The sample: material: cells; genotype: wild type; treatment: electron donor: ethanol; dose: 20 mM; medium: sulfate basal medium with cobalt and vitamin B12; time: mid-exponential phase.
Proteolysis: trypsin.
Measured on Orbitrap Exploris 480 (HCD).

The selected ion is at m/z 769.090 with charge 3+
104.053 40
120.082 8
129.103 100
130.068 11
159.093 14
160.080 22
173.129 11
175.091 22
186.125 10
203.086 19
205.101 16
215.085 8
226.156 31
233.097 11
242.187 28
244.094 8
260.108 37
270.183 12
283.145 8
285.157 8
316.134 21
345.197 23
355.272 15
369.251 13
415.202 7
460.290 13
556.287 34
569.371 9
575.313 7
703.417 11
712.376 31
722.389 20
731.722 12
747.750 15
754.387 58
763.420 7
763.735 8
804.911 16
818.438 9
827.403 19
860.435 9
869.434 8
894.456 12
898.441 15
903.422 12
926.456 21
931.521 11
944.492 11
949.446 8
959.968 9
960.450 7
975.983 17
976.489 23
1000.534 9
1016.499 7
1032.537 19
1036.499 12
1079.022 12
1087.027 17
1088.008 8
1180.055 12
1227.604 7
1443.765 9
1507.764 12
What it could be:
  LKLVDQTPGGAFM(+15.99)LDKDLATR 90%
PTMs: oxidation on M13; Calculated mass: 2304.2148 Da; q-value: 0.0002; Protein match: Ferritin (C3Y92_07995, A0A4P6HJX0); Protein positions: 141-161; Residues the ladder does not order: L1-K2, P8-M13, L18-R21
Peak identities:
104.053 40 imm. M
120.082 8 imm. F
129.103 100 none
130.068 11 none
159.093 14 none
160.080 22 none
173.129 11 none
175.091 22 none
186.125 10 none
203.086 19 none
205.101 16 none
215.085 8 none
226.156 31 none
233.097 11 none
242.187 28 b2
244.094 8 none
260.108 37 none
270.183 12 none
283.145 8 none
285.157 8 none
316.134 21 none
345.197 23 none
355.272 15 b3
369.251 13 none
415.202 7 none
460.290 13 y4
556.287 34 none
569.371 9 b5
575.313 7 y5
703.417 11 y6
712.376 31 none
722.389 20 y14-64^2
731.722 12 none
747.750 15 precursor-64^3
754.387 58 y14^2
763.420 7 none
763.735 8 none
804.911 16 y15^2
818.438 9 y7
827.403 19 none
860.435 9 y16-17^2
869.434 8 none
894.456 12 y17-64^2
898.441 15 none
903.422 12 none
926.456 21 y17^2
931.521 11 y8
944.492 11 none
949.446 8 none
959.968 9 none
960.450 7 none
975.983 17 y18^2
976.489 23 y18^2+i
1000.534 9 y19-64^2
1016.499 7 none
1032.537 19 y19^2
1036.499 12 none
1079.022 12 none
1087.027 17 none
1088.008 8 none
1180.055 12 none
1227.604 7 none
1443.765 9 y14-64
1507.764 12 y14